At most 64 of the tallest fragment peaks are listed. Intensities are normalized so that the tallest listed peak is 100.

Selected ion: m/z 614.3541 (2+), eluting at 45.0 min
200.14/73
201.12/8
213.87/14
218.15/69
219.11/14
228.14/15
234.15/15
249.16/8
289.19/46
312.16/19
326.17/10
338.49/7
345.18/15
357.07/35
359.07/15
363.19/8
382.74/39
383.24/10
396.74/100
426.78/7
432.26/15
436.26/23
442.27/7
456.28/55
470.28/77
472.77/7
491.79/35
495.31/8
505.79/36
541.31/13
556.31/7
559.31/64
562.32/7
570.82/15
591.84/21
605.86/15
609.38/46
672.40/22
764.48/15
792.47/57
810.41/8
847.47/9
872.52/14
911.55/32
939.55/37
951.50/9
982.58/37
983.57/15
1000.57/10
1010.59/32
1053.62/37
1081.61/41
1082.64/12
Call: NIQK(lac)LPVESK [0.75]; something else [0.25]
Precursor neutral mass: 1226.694 Da
Fragment ions: a2 = 200.14 | b2 = 228.14 | y2 = 234.15 | y3-18 = 345.18 | y3 = 363.19 | b4 = 556.31 | y5 = 559.31 | y6 = 672.40 | y7 = 872.52 | y8 = 1000.57

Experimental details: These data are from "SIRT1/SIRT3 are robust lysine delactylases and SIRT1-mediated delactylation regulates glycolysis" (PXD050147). Sampled organism(s): Homo sapiens. Recorded for this sample: strain: HepG2; material: cells; health: hepatoblastoma; genotype: SIRT1 knockout; extract: lysine lactylation peptide enrichment (pan anti-Kla). Digest: trypsin. Mass spectrometer Q Exactive HF, fragmentation HCD.